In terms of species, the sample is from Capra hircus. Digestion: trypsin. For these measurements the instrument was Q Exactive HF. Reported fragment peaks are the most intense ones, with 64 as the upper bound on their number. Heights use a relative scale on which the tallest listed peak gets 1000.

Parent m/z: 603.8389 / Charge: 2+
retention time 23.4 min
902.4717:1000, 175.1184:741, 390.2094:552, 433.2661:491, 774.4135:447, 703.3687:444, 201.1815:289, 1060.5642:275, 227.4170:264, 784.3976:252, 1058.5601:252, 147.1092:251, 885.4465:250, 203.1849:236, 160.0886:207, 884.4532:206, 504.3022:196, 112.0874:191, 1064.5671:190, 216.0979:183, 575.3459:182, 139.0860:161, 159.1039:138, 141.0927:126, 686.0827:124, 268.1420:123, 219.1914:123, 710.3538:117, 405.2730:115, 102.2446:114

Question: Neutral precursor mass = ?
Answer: The value is 1205.663 Da, the product of (m/z − 1.00728) and 2.

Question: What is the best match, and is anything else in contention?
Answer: (itraq8)-QAALESQR (0.90)

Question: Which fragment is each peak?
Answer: 175.1184 y1 | 390.2094 y3 | 703.3687 y6 | 774.4135 y7 | 433.2661 b1 | 504.3022 b2 | 575.3459 b3 | 405.2730 a1 | 112.0874 imm. R-NH3

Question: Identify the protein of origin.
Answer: FYVE-type domain-containing protein (A0A8C2S1T0), residues 394 to 401 (shared; other genes: 1).